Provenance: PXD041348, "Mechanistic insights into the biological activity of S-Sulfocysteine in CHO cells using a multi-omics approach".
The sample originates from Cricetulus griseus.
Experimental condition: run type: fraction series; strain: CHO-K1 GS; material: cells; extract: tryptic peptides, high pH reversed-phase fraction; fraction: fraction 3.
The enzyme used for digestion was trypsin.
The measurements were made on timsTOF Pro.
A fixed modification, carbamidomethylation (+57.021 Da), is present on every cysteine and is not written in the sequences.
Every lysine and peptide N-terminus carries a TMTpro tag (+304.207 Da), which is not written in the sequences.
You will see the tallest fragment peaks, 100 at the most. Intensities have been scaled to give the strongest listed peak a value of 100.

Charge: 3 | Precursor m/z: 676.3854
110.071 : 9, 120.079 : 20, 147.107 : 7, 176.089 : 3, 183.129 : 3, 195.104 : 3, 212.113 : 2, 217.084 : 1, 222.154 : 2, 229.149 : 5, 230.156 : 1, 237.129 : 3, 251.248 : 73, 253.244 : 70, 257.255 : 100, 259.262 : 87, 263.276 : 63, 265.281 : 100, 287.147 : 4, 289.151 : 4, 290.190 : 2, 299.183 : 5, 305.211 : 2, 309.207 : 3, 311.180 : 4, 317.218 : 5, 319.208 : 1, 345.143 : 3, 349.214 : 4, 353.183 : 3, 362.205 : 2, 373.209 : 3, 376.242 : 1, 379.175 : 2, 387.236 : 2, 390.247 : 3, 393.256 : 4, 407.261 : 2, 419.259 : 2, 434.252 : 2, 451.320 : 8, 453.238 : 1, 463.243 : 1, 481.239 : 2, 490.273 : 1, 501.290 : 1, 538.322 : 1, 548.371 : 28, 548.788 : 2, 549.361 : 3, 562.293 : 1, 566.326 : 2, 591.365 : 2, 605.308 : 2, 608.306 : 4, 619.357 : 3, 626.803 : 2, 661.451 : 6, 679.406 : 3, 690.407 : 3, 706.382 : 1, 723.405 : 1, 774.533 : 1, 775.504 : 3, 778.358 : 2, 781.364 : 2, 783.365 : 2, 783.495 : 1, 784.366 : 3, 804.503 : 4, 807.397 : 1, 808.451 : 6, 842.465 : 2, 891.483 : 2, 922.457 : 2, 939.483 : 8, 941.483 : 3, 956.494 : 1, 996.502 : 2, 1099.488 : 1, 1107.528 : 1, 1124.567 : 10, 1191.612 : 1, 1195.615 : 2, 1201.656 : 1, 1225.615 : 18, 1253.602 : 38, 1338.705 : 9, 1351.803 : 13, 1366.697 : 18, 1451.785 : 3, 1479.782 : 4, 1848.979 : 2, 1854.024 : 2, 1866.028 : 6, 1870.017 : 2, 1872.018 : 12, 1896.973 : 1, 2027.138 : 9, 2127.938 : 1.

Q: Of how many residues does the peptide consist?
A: The peptide has 12 residues.

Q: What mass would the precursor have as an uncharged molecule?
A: 2026.134 Da, where the mass equals 3 times (m/z − 1.00728).

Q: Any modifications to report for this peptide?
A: No modification to report.

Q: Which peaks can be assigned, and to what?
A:
120.079  Imm-F
305.211  whole tag
362.205  b3²⁺
451.320  y1
548.371  y2
591.365  b2-NH3
661.451  y3
706.382  b3-NH3
723.405  b3
774.533  y4
922.457  b5-NH3
939.483  b5
996.502  b6
1107.528  b7-NH3
1124.567  b7
1225.615  a8
1253.602  b8
1366.697  b9
1451.785  a10
1479.782  b10
2027.138  precursor

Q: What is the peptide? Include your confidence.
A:
* FRDTDGQELLPK 99%

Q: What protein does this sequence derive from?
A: 6-phosphogluconate dehydrogenase, decarboxylating (Pgd, A0A8C2LHM0), residues 242 to 253; number of other genes with the same peptide: 1.

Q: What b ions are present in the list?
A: b3, b5, b6, b7, b8, b9 and b10.